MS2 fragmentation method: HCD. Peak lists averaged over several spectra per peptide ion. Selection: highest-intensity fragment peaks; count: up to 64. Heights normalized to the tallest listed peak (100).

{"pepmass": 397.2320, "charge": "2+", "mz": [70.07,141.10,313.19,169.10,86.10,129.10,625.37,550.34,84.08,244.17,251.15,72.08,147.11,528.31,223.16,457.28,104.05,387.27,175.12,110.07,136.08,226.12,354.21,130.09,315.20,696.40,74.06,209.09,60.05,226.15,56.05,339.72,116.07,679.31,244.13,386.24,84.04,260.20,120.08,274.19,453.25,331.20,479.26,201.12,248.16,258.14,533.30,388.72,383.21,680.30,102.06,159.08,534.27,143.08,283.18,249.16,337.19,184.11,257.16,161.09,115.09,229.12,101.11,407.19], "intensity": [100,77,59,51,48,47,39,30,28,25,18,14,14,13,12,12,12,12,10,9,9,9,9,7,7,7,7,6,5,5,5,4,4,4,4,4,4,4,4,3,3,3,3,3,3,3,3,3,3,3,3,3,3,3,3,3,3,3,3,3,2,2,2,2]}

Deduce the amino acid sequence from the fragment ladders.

From precursor m/z 397.2320 and charge 2+, the neutral mass comes to 792.449 Da.

y series, C-terminal end first, starting from the mass of water plus a proton (19.018):
y1 147.11: +128.09 = K
y2 244.17: +97.06 = P
y3 315.20: +71.03 = A
y4 386.24: +71.04 = A
y5 457.28: +71.04 = A
y6 528.31: +71.03 = A
y7 625.37: +97.06 = P
y8 696.40: +71.03 = A
Last y ion to MH+: 97.06 = P

Beginning at a proton (1.007), read the b ions from the N-terminus:
b2 169.10: +168.09 = a gap (could be A + P, in either order)
b4 337.19: +168.09 = a gap (could be A + P, in either order)
b6 479.26: +142.07 = a gap consistent with A + A
(MH+ - H2O) less the final b ion: 296.19 = an open gap

For the matched peptide, PAPAAAAPK, the calculated mass is 792.449 Da.

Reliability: 0.99
Matched peaks:
P immonium	70.07
K-NH3 immonium	84.08
K immonium	101.11
internal AA-CO	115.09
y1-H2O	129.10
y1-NH3	130.09
a2	141.10
internal AA	143.08
y1	147.11
b2	169.10
y2-H2O	226.15
y2	244.17
y7^2+	313.19
y3	315.20
b4	337.19
y4	386.24
prec-NH3^2+	388.72
y5	457.28
b6	479.26
y6	528.31
y7	625.37
y8	696.40